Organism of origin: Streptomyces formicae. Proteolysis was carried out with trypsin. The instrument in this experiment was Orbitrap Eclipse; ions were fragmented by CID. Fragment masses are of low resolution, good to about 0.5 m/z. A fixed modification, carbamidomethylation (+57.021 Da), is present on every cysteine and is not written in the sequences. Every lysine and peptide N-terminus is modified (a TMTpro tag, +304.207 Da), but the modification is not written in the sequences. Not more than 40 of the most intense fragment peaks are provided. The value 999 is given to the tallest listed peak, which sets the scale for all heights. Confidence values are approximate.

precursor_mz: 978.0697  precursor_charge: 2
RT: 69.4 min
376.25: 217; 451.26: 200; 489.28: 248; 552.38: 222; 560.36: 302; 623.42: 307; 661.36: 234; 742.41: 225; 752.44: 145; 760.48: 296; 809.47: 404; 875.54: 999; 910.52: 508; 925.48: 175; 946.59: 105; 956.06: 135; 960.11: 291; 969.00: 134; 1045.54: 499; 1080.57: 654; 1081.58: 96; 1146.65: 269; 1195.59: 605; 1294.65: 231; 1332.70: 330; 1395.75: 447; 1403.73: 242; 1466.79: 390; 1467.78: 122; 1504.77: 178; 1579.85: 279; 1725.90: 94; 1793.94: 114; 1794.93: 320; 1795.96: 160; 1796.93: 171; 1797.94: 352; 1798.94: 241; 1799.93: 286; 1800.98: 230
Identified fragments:
m/z 451.26: y1
m/z 552.38: y2
m/z 623.42: y3
m/z 752.44: y4
m/z 809.47: y5
m/z 910.52: y6
m/z 1080.57: y8
m/z 1195.59: y9
m/z 1294.65: y10
m/z 1395.75: y11
m/z 1466.79: y12
m/z 1579.85: y13
m/z 376.25: b1
m/z 489.28: b2
m/z 560.36: b3
m/z 661.36: b4
m/z 760.48: b5
m/z 875.54: b6
m/z 1045.54: b8
m/z 1146.65: b9
m/z 1332.70: b11
m/z 1403.73: b12
m/z 1504.77: b13
m/z 742.41: b5-H2O
m/z 946.59: a7
m/z 969.00: p-H2O++
m/z 1081.58: y8 13C
m/z 1467.78: y12 13C
Assignment: ALATVDVATGEATK
Confidence: 0.98
Modifications: only the fixed ones
Molecular formula: C73[13C]14H149N17[15N]4O28
Monoisotopic mass: 1954.1232 Da
Error: +0.8 ppm
From protein: Chorismate synthase (aroC, A0A291Q388)
Residues whose order the peaks leave open: V7-A8